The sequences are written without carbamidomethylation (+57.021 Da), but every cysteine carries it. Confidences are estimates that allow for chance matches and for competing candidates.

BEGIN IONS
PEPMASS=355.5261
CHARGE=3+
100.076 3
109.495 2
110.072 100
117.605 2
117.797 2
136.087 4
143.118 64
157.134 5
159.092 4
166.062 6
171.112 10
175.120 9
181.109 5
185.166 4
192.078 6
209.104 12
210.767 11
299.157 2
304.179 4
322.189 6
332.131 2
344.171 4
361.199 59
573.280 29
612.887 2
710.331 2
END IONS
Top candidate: AVLAHPDWR (0.99)
Modified residues: none
Molecular formula: C49H73N15O12
Intensity explained: 84%
Backbone bonds with an ion: 5 of 8
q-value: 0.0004
Precursor neutral mass: 1063.556 Da
Order not shown by the fragments: A1-V2, L3-A4, P6-D7
Interpreted peaks: 175.12 -> y1, 361.20 -> y2, 573.28 -> y4, 710.33 -> y5, 171.11 -> b2, 344.17 -> y2-NH3, 143.12 -> a2, 181.11 -> internal AH-CO, 209.10 -> internal AH, 322.19 -> internal LAH, 110.07 -> immonium H, 159.09 -> immonium W

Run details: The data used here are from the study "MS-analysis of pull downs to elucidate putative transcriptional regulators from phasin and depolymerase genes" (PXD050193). The sample analysed here came from Cupriavidus necator H16. The protease used was trypsin. MS used: Q Exactive HF. The peak lists were processed by MaxQuant, which moves fragments of known charge to their 1+ m/z.